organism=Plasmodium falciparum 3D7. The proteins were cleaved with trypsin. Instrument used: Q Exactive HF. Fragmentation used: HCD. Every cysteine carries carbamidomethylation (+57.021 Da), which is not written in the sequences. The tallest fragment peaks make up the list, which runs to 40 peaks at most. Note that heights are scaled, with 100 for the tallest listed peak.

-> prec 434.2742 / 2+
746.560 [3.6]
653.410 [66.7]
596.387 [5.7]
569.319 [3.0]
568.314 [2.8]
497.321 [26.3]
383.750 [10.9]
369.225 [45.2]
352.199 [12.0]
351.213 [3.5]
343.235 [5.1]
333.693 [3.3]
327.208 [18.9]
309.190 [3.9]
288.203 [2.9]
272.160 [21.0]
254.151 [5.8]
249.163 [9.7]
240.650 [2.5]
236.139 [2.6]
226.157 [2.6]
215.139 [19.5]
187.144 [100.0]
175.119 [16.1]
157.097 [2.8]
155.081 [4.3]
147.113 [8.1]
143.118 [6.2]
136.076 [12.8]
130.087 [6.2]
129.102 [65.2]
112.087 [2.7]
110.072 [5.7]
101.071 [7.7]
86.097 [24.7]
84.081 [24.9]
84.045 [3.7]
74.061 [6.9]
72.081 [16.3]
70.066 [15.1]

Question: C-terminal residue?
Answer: R, arginine.

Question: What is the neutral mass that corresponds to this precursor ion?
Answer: 866.534 Da = 2 × (m/z − 1.00728).

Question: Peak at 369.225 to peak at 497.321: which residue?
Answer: For a gap of 128.096, the match is lysine (K), with residue mass 128.095.

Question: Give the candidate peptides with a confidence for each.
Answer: TLGVKPPR
Certainty: 99%
Not ruled out: none close

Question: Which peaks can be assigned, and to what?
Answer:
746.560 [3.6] unknown
653.410 [66.7] y6
596.387 [5.7] unknown
569.319 [3.0] unknown
568.314 [2.8] unknown
497.321 [26.3] y4
383.750 [10.9] y7++
369.225 [45.2] y3
352.199 [12.0] y3-NH3
351.213 [3.5] y3-H2O
343.235 [5.1] unknown
333.693 [3.3] unknown
327.208 [18.9] y6++
309.190 [3.9] unknown
288.203 [2.9] unknown
272.160 [21.0] b3
254.151 [5.8] b3-H2O
249.163 [9.7] y4++
240.650 [2.5] y4-NH3++
236.139 [2.6] unknown
226.157 [2.6] int. KP
215.139 [19.5] b2
187.144 [100.0] a2
175.119 [16.1] y1
157.097 [2.8] int. GV
155.081 [4.3] unknown
147.113 [8.1] unknown
143.118 [6.2] unknown
136.076 [12.8] unknown
130.087 [6.2] unknown
129.102 [65.2] int. GV-CO
112.087 [2.7] Imm-R-NH3
110.072 [5.7] unknown
101.071 [7.7] unknown
86.097 [24.7] Imm-L/I
84.081 [24.9] Imm-K-NH3
84.045 [3.7] unknown
74.061 [6.9] a1
72.081 [16.3] Imm-V
70.066 [15.1] Imm-P

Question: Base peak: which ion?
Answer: The peak at m/z 187.144 belongs to a2, i.e. the first 2 residues (TL), charge 1+, minus CO.

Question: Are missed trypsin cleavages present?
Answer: No.

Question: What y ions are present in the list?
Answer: y1, y3, y4, y6 and y7.

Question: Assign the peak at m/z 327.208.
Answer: The ion y6++ gives the peak at m/z 327.208; it corresponds to the last 6 residues (GVKPPR), charge 2+.